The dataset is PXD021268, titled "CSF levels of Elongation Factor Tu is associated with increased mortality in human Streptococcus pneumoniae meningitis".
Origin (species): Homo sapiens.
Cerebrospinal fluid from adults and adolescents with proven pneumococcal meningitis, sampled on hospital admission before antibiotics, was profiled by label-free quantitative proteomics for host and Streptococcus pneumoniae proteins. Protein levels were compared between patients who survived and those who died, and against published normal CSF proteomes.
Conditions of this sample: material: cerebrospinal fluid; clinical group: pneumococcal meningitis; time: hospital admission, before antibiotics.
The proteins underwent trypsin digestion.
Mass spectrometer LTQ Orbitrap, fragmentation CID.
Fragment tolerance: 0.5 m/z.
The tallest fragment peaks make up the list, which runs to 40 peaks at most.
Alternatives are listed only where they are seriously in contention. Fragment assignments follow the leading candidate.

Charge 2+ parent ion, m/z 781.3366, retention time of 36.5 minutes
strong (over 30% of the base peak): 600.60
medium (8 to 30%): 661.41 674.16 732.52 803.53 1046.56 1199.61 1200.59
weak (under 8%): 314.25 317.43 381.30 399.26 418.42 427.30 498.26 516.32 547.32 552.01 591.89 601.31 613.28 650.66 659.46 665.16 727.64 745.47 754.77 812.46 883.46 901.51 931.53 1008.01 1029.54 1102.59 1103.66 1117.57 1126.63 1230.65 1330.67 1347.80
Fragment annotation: 418.42 (y3); 427.30 (b4-H2O); 498.26 (b5-H2O); 516.32 (b5); 547.32 (y4); 661.41 (y5); 732.52 (y6); 803.53 (y7); 812.46 (b8-H2O); 883.46 (b9-H2O); 901.51 (b9); 931.53 (y8); 1046.56 (y9); 1117.57 (y10); 1330.67 (b12)
Peptide call: EDSLADQAANEWGR (prob. 0.90)
Modified residues: none
Molecular formula: C64H96N20O26
Calculated monoisotopic mass: 1560.6805 Da
Explained intensity: 27%
Cleavages seen: 9 of 13
Protein match: Serum amyloid A-1 protein (SAA1, P0DJI8)
Measured neutral mass: 1560.659 Da
Specificity: one end was not made by the enzyme
Order not shown by the fragments: E1-L4, G13-R14